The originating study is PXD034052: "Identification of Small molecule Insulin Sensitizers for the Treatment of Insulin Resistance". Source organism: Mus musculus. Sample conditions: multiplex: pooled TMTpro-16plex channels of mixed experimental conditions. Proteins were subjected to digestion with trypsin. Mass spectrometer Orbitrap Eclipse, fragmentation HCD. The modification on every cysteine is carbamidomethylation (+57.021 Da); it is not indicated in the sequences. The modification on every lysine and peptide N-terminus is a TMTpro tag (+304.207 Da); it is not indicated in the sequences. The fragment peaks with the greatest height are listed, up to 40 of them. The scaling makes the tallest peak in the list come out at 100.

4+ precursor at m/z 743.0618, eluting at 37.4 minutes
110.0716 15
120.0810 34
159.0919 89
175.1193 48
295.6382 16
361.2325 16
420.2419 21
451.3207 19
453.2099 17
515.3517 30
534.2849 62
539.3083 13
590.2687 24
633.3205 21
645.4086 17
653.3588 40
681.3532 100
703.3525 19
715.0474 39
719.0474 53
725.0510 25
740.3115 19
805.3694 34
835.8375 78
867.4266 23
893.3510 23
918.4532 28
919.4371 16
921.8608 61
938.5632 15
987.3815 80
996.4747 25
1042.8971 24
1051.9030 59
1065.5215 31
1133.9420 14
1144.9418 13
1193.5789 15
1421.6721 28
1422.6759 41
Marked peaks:
  175.1193 y1 +R
  453.2099 y3 +YD
  590.2687 y4 +H
  295.6382 y4²⁺
  703.3525 y5 +I
  893.3510 y15²⁺
  921.8608 y16²⁺ +G
  987.3815 y17²⁺ +M
  1051.9030 y18²⁺ +E
  1144.9418 y19²⁺ +W
  420.2419 b1 +D
  534.2849 b2 +N
  681.3532 b3 +F
  867.4266 b4 +W
  996.4747 b5 +E
  1042.8971 y18-H2O²⁺
  653.3588 a3
  110.0716 imm. H
  120.0810 imm. F
  159.0919 imm. W
Proposed peptide: DNFWEMGDTGPCGPCSEIHYDR plus a sodium ion in place of a proton (+21.982 Da), site not determined 90%